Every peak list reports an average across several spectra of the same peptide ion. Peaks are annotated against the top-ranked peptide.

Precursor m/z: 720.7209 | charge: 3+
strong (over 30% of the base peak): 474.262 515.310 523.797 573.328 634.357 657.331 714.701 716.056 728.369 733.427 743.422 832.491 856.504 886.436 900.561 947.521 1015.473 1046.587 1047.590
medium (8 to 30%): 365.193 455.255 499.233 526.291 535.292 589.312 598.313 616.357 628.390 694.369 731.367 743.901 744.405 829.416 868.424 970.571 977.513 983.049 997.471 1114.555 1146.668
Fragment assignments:
b3: 365.19
y4: 455.26
b9^2: 474.26
y10-18^2: 499.23
b10^2: 523.80
y5: 526.29
b5: 535.29
b11^2: 573.33
y12-18^2: 598.31
b6-18: 616.36
b6: 634.36
y6: 657.33
prec-18^3: 714.70
y7: 728.37
b7: 733.43
b15-17^2: 743.90
b15-17^2 isotope: 744.41
y8: 829.42
b8: 832.49
y9-18: 868.42
y9: 886.44
b9: 947.52
y10-18: 997.47
y10: 1015.47
b10: 1046.59
y11: 1114.56
Interpretation: NLHGLVVVDVVEGTAMASLVH
Assignment confidence: very strong
Modified residues: none | Molecular formula: C95H158N26O29S | Theoretical neutral mass: 2159.1409 Da | Explained intensity: 68% | Residues whose order the peaks leave open: N1-H3, G4-L5, S18-H21

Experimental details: Sampled organism(s): Zea mays. Tandem mass spectra were obtained by CID.